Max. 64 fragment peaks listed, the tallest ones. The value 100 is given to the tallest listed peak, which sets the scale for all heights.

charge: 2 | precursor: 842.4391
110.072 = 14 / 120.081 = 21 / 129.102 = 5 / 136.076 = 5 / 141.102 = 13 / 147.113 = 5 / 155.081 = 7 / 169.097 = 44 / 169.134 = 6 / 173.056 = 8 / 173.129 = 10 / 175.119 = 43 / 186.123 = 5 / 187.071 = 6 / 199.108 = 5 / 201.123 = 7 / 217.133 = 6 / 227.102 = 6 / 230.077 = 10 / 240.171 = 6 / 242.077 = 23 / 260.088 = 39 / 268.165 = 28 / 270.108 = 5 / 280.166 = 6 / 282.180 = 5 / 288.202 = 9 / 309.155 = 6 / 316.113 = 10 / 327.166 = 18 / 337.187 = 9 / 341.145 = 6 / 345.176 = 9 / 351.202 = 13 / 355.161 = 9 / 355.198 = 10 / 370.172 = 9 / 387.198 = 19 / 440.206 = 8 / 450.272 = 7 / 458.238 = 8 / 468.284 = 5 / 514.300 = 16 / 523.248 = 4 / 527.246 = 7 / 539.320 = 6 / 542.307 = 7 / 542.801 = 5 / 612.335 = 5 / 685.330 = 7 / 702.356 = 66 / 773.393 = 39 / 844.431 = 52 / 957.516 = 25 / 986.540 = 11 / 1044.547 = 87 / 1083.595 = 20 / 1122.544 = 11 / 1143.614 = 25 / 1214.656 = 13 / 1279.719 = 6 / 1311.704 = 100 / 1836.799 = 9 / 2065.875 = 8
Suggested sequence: GDSLPAVSLAAPFAPDR
Est. probability: 0.99
Elemental formula: C75H118N20O24; Theoretical neutral mass: 1682.8628 Da; Mass error: +0.5 ppm; Explained intensity: 71%; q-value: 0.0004; Observed mass: 1682.864 Da; Residues the ladder does not order: G1-D2, P12-F13, P15-D16
Peak identities: y1 at 175.119; y3 at 387.198; y4 at 458.238; y6 at 702.356; y7 at 773.393; y8 at 844.431; y9 at 957.516; y10 at 1044.547; y11 at 1143.614; y12 at 1214.656; y13 at 1311.704; b2 at 173.056; b3 at 260.088; y3-NH3 at 370.172; y6-NH3 at 685.330; b3-H2O at 242.077; b4-H2O at 355.161; b6-H2O at 523.248; internal-PA-CO at 141.102; internal-PA at 169.097; internal-SL-CO at 173.129; internal-SL at 201.123; internal-PAV at 268.165; internal-LPA at 282.180; internal-PAVS at 355.198; internal-PAVSL at 468.284; internal-PAVSLA at 539.320; imm F at 120.081

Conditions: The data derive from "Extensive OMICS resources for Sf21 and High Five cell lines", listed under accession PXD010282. Species listed for the study: Spodoptera frugiperda and Trichoplusia ni. Recorded for this sample: strain: Sf21; material: cells; extract: tryptic peptides, high pH reversed-phase prefractionated; method: MaxQuant Andromeda peak list, HCD FTMS. Digestion of the proteins employed trypsin. Fragment m/z values are singly charged equivalents where a charge could be assigned, and as recorded otherwise.